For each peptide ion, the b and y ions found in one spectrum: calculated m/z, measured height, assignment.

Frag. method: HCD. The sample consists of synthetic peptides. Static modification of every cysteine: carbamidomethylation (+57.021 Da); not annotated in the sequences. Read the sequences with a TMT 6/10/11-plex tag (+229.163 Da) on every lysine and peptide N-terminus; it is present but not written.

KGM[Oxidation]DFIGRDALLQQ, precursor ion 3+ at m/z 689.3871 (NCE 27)
147.076 50 y1
275.135 17 y2
453.760 100 b4++
839.971 33 b11++
896.513 50 b12++
960.542 33 b13++
1160.642 17 y10

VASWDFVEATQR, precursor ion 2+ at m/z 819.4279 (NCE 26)
175.119 29 y1
329.239 70 b1
400.276 37 b2
404.225 4 y3
475.262 59 y4
487.308 23 b3
604.305 8 y5
673.387 10 b4
703.373 8 y6
788.414 100 b5
850.442 94 y7
935.482 20 b6
965.469 25 y8
1034.551 23 b7
1151.548 21 y9
1163.593 47 b8
1234.631 16 b9
1238.580 36 y10
1309.617 72 y11
1335.678 9 b10
1463.737 11 b11

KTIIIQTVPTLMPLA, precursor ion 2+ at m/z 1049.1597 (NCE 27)
203.139 2 y2
300.192 46 y3
431.232 11 y4
587.428 1 b1
628.921 24 b7++
678.455 100 b8++
726.981 2 b9++
742.417 21 y7
777.505 24 b10++
801.560 2 b3
834.047 36 b11++
899.567 35 b12++
914.644 4 b4
948.094 1 b13++
1004.636 2 b14++
1027.728 4 b5
1155.786 4 b6
1256.834 6 b7
1355.903 28 b8
1667.087 2 b11
1798.128 5 b12

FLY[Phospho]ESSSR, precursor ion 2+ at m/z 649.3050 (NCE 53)
175.119 77 y1
262.151 19 y2
349.183 11 y3
377.239 100 b1
436.215 29 y4
490.323 65 b2
565.258 3 y5
733.352 13 b3
862.395 3 b4

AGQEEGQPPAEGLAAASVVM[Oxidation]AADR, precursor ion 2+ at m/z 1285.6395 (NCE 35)
175.119 21 y1
290.146 2 y2
301.207 9 b1
358.229 5 b2
361.183 3 y3
432.220 5 y4
486.287 10 b3
579.255 2 y5
615.330 17 b4
678.324 2 y6
744.373 20 b5
801.394 18 b6
821.417 6 y17++
864.424 2 y8
929.453 100 b7
935.461 2 y9
1006.499 3 y10
1026.505 6 b8
1077.536 2 y11
1194.595 4 b10
1247.641 5 y13
1323.638 8 b11
1376.684 2 y14
1380.659 2 b12
1447.721 2 y15
1493.743 4 b13
1544.774 4 y16
1564.781 3 b14
1635.818 3 b15
1641.827 14 y17
1706.855 3 b16
1793.887 1 b17
1826.906 2 y19
1892.955 3 b18

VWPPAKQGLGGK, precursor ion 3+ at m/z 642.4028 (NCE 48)
329.239 100 b1
376.276 15 y1
433.297 10 y2
490.319 23 y3
515.318 18 b2
573.374 2 y7++
603.403 4 y4
608.893 1 y8++
612.371 2 b3
657.419 8 y9++
660.424 14 y5
705.945 4 y10++
780.461 1 b5
788.483 7 y6
1313.831 2 y9

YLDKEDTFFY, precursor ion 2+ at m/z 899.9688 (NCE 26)
329.150 3 y2
393.234 7 b1
506.318 4 b2
554.326 8 b5++
611.840 94 b6++
621.345 30 b3
662.363 21 b7++
735.898 74 b8++
809.432 100 b9++
1178.593 22 y7
1222.672 3 b6
1293.620 5 y8
1323.720 2 b7
1406.704 7 y9
1470.788 3 b8

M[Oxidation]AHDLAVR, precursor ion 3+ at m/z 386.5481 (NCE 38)
175.119 72 y1
274.187 17 y2
293.154 11 b3++
345.224 65 y3
350.668 30 b4++
355.701 17 y6++
377.206 33 b1
391.219 9 y7++
448.243 22 b2
458.309 100 y4
573.336 89 y5

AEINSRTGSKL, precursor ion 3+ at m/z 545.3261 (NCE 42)
132.102 6 y1
301.207 34 b1
430.250 100 b2
445.785 4 y6++
450.759 19 b6++
489.301 6 y7++
489.360 19 y2
501.283 2 b7++
529.793 2 b8++
543.334 52 b3
546.322 11 y8++
573.309 4 b9++
576.392 20 y3
602.864 21 y9++
633.413 53 y4
657.377 41 b4
667.385 12 y10++
734.461 52 y5
744.409 19 b5
1091.637 2 y8
1145.611 3 b9

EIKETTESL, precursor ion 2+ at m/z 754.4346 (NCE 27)
219.134 4 y2
348.177 2 y3
359.213 17 b1
449.224 1 y4
472.297 9 b2
479.802 23 b4++
530.326 17 b5++
580.850 23 b6++
645.371 100 b7++
688.887 63 b8++
829.555 1 b3
958.597 1 b4
1036.572 4 y7
1059.645 1 b5
1149.656 5 y8

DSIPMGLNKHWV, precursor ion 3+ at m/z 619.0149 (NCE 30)
118.086 2 y1
304.166 17 y2
345.197 11 b1
399.745 6 y4++
432.229 5 b2
441.224 22 y3
456.766 10 y5++
513.308 4 y6++
541.819 7 y7++
545.313 43 b3
655.866 19 y9++
707.910 100 b9++
773.406 8 b5
776.440 67 b10++
798.482 6 y4
830.428 24 b6
912.525 9 y5
943.512 4 b7
1082.631 5 y7

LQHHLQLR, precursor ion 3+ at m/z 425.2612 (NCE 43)
175.119 53 y1
288.203 11 y2
333.706 6 y5++
343.254 83 b1
373.219 6 b4++
416.262 28 y3
471.313 100 b2
529.346 61 y4
608.372 28 b3
666.405 17 y5
803.464 3 y6

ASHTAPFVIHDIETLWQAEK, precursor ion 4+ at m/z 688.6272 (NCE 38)
263.153 7 b3++
301.207 4 b1
313.677 13 b4++
349.195 12 b5++
376.276 48 y1
388.239 4 b2
397.722 2 b6++
469.252 9 b11+++
471.256 13 b7++
505.318 55 y2
506.947 1 b12+++
520.790 23 b8++
525.298 9 b3
549.961 4 b13+++
576.355 100 y3
583.644 2 b14+++
626.346 10 b4
645.861 12 b10++
653.358 2 y14+++
697.383 28 b5
703.375 64 b11++
704.414 35 y4
759.917 20 b12++
794.436 1 b6
824.438 24 b13++
856.464 1 y12++
874.962 12 b14++
890.493 9 y5
931.504 4 b15++
941.504 5 b7
1003.577 1 y6
1040.573 13 b8
1153.657 15 b9

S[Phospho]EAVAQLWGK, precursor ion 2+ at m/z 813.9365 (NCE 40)
376.276 57 y1
397.169 20 b1
433.297 100 y2
526.211 11 b2
597.248 17 b3
619.377 84 y3
696.317 17 b4
732.461 37 y4
767.354 7 b5
860.519 19 y5
895.412 9 b6
931.556 34 y6
1008.496 2 b7
1030.625 10 y7
1101.662 8 y8
1230.704 4 y9